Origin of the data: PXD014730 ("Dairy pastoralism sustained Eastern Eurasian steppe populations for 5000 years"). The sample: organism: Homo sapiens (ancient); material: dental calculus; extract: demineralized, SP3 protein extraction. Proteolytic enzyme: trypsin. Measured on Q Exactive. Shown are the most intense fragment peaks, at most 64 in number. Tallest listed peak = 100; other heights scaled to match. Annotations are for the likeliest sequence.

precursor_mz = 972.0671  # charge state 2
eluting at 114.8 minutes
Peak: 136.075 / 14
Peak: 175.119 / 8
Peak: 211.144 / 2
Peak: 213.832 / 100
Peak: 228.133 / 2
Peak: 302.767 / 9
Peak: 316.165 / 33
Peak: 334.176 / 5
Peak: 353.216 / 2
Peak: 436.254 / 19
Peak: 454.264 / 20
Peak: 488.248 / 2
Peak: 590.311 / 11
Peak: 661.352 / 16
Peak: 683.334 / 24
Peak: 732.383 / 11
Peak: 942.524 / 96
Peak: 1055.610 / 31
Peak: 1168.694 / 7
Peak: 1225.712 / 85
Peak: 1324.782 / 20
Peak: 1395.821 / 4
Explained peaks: y6 590.311, y7 661.352, y8 732.383, y10 942.524, y11 1055.610, y12 1168.694, y13 1225.712, y14 1324.782, y15 1395.821, b3 334.176, b3-H2O 316.165, int. LP 211.144, int. AVG 228.133, int. PIAA 353.216
Leading candidate: FSVLTAVGLLPIAASGADIK
Conf.: very high, 99%
Molecular formula: C90H151N21O26; Precursor error: +2.9 ppm; Share of listed intensity explained: 63%; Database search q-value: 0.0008; Measured neutral mass: 1942.120 Da